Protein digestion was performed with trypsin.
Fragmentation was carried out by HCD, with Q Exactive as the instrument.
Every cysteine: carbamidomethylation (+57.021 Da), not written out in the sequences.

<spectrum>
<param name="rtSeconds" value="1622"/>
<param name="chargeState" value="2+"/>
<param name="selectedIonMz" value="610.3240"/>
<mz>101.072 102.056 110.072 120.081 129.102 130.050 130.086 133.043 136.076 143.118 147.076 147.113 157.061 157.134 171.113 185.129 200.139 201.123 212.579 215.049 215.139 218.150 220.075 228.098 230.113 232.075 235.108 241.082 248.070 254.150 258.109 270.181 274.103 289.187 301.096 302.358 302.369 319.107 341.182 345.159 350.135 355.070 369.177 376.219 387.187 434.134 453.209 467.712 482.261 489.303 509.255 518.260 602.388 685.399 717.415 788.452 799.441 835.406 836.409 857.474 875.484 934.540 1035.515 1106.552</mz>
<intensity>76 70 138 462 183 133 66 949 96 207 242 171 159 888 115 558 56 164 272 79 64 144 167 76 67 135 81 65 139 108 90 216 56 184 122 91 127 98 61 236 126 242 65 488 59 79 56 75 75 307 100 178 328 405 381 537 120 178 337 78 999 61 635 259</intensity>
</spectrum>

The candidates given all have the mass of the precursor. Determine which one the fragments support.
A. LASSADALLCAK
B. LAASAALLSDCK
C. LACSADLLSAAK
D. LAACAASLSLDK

The answer is C. Matched b and y fragment ions: 6 for A, 5 for B, 14 for C and 5 for D.

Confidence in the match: 0.99
Ions assigned: y9 = 875.484 | immonium C(cam) = 133.043 | a2 = 157.134 | y10 = 1035.515 | b2 = 185.129 | y8 = 788.452 | y4 = 376.219 | y7 = 717.415 | y6 = 602.388 | y5 = 489.303 | y11 = 1106.552 | b3 = 345.159 | y3 = 289.187 | y1-18 = 129.102 | y10^2 = 518.260 | y1 = 147.113 | int(CS-28) = 220.075 | y2-17 = 201.123 | y2 = 218.150 | int(CS) = 248.070 | int(AC) = 232.075 | int(ACS-18) = 301.096 | y10-18^2 = 509.255 | int(ACS) = 319.107 | int(CSAD) = 434.134 | y9-18 = 857.474 | int(SAA) = 230.113 | y1-17 = 130.086 | int(SADL) = 387.187 | y2-18 = 200.139 | int(SAD) = 274.103